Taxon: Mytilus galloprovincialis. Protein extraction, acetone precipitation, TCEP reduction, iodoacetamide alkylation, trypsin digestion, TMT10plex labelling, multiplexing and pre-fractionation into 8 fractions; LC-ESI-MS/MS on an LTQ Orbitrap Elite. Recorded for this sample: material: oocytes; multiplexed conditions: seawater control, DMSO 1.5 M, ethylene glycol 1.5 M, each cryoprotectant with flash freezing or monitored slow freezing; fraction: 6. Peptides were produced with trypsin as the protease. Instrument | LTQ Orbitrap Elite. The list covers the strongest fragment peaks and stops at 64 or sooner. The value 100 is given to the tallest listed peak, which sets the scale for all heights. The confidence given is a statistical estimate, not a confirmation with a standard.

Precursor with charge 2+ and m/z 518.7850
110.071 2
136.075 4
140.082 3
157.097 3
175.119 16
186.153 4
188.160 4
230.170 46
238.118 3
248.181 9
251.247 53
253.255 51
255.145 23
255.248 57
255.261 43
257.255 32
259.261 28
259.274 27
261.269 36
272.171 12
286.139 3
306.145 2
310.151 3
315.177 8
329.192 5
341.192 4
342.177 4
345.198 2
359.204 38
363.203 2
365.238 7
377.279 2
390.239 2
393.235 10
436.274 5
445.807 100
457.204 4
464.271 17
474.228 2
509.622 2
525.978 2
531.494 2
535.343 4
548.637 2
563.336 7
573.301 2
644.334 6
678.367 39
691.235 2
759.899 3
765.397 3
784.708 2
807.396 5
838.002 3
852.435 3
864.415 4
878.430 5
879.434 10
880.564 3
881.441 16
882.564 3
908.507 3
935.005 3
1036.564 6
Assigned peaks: 175.119: y1+ +R | 272.171: y2+ +P | 359.204: y3+ +S | 474.228: y4+ +D | 573.301: y5+ +V | 644.334: y6+ +A | 393.235: b1+ +(+229.16)-Y | 464.271: b2+ +A | 563.336: b3+ +V | 678.367: b4+ +D | 765.397: b5+ +S | 255.145: y2-NH3+ | 341.192: y3-H2O+ | 342.177: y3-NH3+ | 457.204: y4-NH3+ | 365.238: a1+ | 436.274: a2+ | 535.343: a3+ | 1036.564: precursor+ | 286.139: int AVD | 136.075: Imm-Y | 230.170: whole tag
Suggested sequence: (+229.16)-YAVDSPR (secure)
Elemental formula: C43[13C]4H74N11[15N]O14 | Precursor mass error: +0.2 ppm | Share of listed intensity explained: 32% | Bond coverage: 6 of 6 | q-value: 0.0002 | Protein match: Uncharacterized protein (MGAL_10B078182, A0A8B6EXX3) | Protein positions: 242-248 | Organism: Mytilus galloprovincialis